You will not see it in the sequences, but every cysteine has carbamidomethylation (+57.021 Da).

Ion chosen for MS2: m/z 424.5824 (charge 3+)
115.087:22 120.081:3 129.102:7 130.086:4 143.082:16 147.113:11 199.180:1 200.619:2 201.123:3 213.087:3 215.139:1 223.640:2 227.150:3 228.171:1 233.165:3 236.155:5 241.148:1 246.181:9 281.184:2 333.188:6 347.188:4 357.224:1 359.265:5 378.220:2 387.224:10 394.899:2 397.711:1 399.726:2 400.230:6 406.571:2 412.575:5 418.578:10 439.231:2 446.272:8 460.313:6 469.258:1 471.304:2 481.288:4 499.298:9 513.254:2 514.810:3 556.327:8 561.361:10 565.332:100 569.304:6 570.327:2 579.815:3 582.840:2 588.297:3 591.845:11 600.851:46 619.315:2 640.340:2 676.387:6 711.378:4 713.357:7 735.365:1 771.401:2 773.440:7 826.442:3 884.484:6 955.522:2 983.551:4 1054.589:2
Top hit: AATRVPDTTLVK
Match confidence: 99%
Molecular formula: C55H98N16O18 | Theoretical neutral mass: 1270.7245 Da | Mass error: +0.7 ppm | Intensity explained: 78%
Peak labels: 565.33 is y(10)++, 600.85 is y(11)++, 115.09 is a(2), 143.08 is b(2), 147.11 is y(1), 591.85 is y(11)-H2O++, 418.58 is precursor-H2O+++, 387.22 is y(7)++, 561.36 is y(5), 246.18 is y(2), 499.30 is b(5), 556.33 is y(10)-H2O++, 773.44 is y(7), 129.10 is y(1)-H2O, 460.31 is y(4), 400.23 is b(4), 676.39 is y(6), 359.27 is y(3), 130.09 is y(1)-NH3, 481.29 is b(5)-H2O, 347.19 is b(7)-H2O++, 711.38 is b(7), 514.81 is y(9)++, 213.09 is internal PD, 200.62 is b(4)++, 471.30 is a(5), 281.18 is y(5)++, 378.22 is y(7)-H2O++, 397.71 is b(8)-H2O++, 215.14 is internal TL, 228.17 is y(2)-H2O, 241.15 is b(5)-H2O++, 357.22 is internal TRV

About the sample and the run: The sample: run type: standard. The spectra were recorded with HCD fragmentation. No biological sample was used; the peptides were synthesised.